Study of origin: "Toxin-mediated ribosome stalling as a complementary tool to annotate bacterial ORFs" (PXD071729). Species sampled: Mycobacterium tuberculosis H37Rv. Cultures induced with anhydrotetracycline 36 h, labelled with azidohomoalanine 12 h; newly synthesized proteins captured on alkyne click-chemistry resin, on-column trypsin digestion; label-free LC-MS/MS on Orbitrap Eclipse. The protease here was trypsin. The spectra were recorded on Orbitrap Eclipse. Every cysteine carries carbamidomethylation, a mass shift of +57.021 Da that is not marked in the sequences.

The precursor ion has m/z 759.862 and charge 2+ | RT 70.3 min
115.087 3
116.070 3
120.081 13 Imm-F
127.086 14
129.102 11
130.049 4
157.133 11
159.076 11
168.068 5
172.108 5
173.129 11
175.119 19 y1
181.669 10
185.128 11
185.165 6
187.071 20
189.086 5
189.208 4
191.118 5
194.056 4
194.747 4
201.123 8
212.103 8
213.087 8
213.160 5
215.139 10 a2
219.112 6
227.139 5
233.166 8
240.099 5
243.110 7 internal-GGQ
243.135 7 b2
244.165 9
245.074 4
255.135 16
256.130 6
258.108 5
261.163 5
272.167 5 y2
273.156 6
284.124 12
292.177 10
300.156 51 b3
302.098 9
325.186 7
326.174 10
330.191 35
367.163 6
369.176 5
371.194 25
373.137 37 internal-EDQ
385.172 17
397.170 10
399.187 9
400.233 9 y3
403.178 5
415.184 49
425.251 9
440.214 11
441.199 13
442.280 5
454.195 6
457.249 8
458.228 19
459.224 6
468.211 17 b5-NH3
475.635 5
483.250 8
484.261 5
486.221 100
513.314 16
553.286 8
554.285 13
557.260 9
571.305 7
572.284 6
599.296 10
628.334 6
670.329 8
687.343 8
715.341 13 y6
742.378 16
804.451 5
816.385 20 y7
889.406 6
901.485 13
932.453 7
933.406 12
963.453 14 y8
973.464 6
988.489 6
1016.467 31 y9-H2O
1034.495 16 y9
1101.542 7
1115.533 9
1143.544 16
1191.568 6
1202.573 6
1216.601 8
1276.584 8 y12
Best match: LEGGQAFTAEDQPR, 99%
Modified residues: none | Molecular formula: C64H99N19O24 | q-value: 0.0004 | Source protein: Non-homologous end joining protein Ku (mku, P9WKD9) | Protein positions: 227-240 | Residues whose order the peaks leave open: L1-E2, G4-Q5, A9-D11